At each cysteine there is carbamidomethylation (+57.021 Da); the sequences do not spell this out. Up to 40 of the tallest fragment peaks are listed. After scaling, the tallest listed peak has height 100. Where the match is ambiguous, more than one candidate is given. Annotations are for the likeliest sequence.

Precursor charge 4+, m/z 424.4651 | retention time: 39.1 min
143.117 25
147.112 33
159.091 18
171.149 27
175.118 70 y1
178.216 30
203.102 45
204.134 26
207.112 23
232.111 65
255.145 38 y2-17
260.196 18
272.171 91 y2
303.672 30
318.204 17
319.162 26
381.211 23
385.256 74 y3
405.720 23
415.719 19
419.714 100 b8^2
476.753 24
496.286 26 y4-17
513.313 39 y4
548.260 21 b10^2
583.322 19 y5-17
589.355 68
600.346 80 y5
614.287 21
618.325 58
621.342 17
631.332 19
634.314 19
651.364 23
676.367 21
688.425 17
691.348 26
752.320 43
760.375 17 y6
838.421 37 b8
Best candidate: KDHGPVFGPCSQLPR
Chance of being right: 99%
Modifications: only the fixed ones
Elemental formula: C74H115N23O21S
Calculated mass: 1693.8359 Da
Share of listed intensity explained: 43%
Bonds covered: 7 of 14
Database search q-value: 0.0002
Taxon: Homo sapiens
Precursor neutral mass: 1693.831 Da
Termini: one end was not made by the enzyme
Order not shown by the fragments: K1-G8

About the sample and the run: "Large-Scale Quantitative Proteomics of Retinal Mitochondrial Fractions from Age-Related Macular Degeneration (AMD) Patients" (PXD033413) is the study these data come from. Sample organism: Homo sapiens. Sample conditions: material: retinal pigment epithelium, organelle-enriched fraction; clinical group: early AMD (Minnesota Grading System stage 2). The proteins underwent trypsin digestion. What were the spectra measured on? Orbitrap Fusion Lumos.